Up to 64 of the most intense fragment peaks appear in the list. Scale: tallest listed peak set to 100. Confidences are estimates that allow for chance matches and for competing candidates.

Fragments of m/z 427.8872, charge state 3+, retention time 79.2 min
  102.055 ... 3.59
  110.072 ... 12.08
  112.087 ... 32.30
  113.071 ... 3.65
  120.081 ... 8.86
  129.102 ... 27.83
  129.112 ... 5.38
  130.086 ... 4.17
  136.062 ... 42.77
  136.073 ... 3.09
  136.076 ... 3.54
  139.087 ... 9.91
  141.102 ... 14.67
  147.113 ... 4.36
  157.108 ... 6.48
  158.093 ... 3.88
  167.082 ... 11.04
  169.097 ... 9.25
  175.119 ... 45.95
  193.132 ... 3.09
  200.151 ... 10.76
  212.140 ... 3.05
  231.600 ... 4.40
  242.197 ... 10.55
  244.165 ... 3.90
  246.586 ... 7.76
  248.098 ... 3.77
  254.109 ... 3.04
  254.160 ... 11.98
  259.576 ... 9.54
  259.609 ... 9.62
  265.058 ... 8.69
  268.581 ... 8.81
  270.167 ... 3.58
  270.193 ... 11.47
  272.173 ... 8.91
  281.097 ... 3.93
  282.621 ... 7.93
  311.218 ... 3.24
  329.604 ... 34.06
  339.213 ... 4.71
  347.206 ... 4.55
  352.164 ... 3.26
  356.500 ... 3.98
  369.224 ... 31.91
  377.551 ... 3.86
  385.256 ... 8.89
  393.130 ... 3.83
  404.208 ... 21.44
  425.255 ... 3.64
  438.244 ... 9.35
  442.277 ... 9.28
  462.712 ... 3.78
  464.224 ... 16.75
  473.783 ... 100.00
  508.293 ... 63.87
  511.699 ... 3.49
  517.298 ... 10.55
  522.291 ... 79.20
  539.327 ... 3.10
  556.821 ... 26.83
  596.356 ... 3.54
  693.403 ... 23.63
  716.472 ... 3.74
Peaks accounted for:
| m/z | ion |
|---|---|
| 112.087 | imm(R-NH3) |
| 129.112 | imm(R) |
| 141.102 | a2 |
| 157.108 | y1-H2O |
| 158.093 | y1-NH3 |
| 169.097 | b2 |
| 175.119 | y1 |
| 193.132 | y3++ |
| 270.167 | y5++ |
| 270.193 | y2-H2O |
| 347.206 | y7++ |
| 385.256 | y3 |
| 404.208 | y11+++ |
| 425.255 | y8++ |
| 442.277 | y4 |
| 473.783 | y9++ |
| 508.293 | y10-H3PO4++ |
| 539.327 | y5 |
| 556.821 | y11-H3PO4++ |
| 596.356 | y6 |
| 693.403 | y7 |
Peptide: APS[Phospho]PRPGPGPLR
Reliability: 0.99
Mass error: +0.5 ppm
Backbone bonds with an ion: 10 of 11
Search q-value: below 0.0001
Species: Homo sapiens
Order not shown by the fragments: P10-L11

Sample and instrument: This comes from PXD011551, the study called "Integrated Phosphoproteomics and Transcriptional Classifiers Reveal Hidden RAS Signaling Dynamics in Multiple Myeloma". Source organism: Homo sapiens. Cleavage enzyme: trypsin. Spectra were recorded on Q Exactive Plus using HCD fragmentation.